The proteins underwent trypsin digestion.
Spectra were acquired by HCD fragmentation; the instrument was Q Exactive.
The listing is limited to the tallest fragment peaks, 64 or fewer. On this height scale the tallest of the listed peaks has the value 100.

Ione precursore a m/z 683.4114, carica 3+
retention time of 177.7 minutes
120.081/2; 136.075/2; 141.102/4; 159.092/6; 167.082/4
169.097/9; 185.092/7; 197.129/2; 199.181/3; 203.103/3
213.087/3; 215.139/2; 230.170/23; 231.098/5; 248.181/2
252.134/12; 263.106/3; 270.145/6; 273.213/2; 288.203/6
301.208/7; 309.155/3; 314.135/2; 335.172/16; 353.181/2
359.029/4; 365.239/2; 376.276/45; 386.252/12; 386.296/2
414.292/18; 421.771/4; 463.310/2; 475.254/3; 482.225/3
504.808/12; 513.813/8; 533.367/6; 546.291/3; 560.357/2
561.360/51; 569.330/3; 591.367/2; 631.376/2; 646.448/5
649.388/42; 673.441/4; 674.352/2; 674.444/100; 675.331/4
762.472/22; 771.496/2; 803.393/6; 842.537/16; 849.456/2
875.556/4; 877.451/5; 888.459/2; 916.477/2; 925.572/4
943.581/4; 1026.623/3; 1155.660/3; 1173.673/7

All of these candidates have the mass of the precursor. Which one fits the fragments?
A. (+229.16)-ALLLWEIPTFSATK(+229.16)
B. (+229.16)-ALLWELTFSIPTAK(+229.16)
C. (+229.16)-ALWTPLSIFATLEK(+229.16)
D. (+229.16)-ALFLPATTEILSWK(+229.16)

D fits best.

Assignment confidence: 99%
Annotation:
120.081  Imm-F
141.102  internal PA-CO
159.092  Imm-W
169.097  internal PA
185.092  internal TT-H2O
203.103  internal TT
213.087  internal TE-H2O
230.170  intact tag
231.098  internal TE
252.134  internal PAT-H2O
270.145  internal PAT
273.213  a1
301.208  b1
376.276  y1
386.296  a2
414.292  b2
533.367  a3
561.360  b3
631.376  y3-H2O
646.448  a4
649.388  y3
674.444  b4
762.472  y4
771.496  b5
842.537  b6
875.556  y5
925.572  b7-H2O
943.581  b7
1026.623  b8-H2O
1155.660  b9-H2O
1173.673  b9